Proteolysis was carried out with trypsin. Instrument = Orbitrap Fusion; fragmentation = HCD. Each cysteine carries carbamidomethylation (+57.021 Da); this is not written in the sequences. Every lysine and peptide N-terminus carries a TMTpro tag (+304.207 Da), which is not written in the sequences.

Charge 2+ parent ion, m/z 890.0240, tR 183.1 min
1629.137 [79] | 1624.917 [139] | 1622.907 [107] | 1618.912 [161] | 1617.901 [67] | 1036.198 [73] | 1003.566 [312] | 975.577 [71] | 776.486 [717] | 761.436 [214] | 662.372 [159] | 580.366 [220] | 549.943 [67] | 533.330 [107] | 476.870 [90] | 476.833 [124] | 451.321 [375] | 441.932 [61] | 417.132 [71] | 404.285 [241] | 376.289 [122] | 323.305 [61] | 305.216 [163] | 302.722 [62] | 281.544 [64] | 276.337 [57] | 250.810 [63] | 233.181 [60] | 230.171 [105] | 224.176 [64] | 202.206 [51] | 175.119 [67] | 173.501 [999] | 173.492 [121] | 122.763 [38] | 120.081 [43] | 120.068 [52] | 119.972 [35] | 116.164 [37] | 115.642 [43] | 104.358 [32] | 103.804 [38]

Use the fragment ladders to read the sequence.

At charge 2+, a precursor m/z of 890.0240 gives a neutral mass of 1778.033 Da.

y-ion ladder, read starting at the C-terminus, from H2O plus a proton (19.018):
y1 451.321: +432.303 = K(+304.21)
y2 580.366: +129.045 = E
y4 776.486: +196.120 = tentatively P + V, order unknown
Delta mass, final y ion to intact peptide (MH+): 1002.55 = an unread stretch

b ladder, starting at 1.007 for a proton, read from the N-terminus:
b1 404.285: +403.278 = V with the terminal +304.21
b2 533.330: +129.045 = E
b3 662.372: +129.042 = E
b4 761.436: +99.064 = V
b6 1003.566: +242.130 = tentatively E + L/I, order unknown

These steps get as far as VEEV[242.130 Da][196.120 Da]EK, leaving the gaps open.

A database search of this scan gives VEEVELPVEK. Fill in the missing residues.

242.130 = EL (calculated 242.127)
196.120 = PV (calculated 196.121)
The whole peptide comes to 1778.032 Da, against 1778.033 measured.

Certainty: 99%
Matched peaks:
intact tag 305.216
a1 376.289
b1 404.285
y1 451.321
b2 533.330
y2 580.366
b3 662.372
b4 761.436
y4 776.486
a6 975.577
b6 1003.566